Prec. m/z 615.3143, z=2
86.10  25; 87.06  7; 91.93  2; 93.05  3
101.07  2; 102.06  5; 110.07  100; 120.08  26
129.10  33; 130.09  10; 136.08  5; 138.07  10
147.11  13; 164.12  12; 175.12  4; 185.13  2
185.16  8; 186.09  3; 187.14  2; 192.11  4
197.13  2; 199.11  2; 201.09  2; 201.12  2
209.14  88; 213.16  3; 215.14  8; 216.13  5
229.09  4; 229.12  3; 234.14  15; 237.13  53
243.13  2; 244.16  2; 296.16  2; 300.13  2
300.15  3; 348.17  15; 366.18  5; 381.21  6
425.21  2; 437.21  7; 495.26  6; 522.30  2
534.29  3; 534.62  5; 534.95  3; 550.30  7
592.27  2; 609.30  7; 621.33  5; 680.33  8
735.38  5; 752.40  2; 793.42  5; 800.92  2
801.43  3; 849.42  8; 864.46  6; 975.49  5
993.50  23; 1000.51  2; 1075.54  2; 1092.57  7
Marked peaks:
y1	175.12
y6	793.42
y7	864.46
y8	993.50
y9	1092.57
b2	237.13
b3	366.18
b4	437.21
y8-H2O	975.49
y9-NH3	1075.54
b3-H2O	348.17
a2	209.14
internal-EA	201.09
internal-VE-CO	201.12
internal-VE	229.12
internal-VEA	300.15
immonium E	102.06
immonium H	110.07
Rank 1: HVEAMVEMKR
Estimated confidence: 90%
Modified residues: none; Theoretical neutral mass: 1228.6056 Da; Mass error: +6.8 ppm; Matched intensity: 53%; Backbone bonds with an ion: 5 of 9; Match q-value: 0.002; Protein match: Urocanate hydratase (hutU, B5Y9A8); Taxon: Coprothermobacter proteolyticus; Residues whose order the peaks leave open: M5-K9

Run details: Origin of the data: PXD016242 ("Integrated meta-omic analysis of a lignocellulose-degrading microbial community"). Conditions of this sample: organism: SEM1b microbial consortium (Ruminiclostridium thermocellum, Coprothermobacter proteolyticus, Methanothermobacter thermautotrophicus and others); material: cells from culture; medium: spruce cellulose medium; time: 13 h. The digestion used trypsin. The instrument in this experiment was Q Exactive; ions were fragmented by HCD.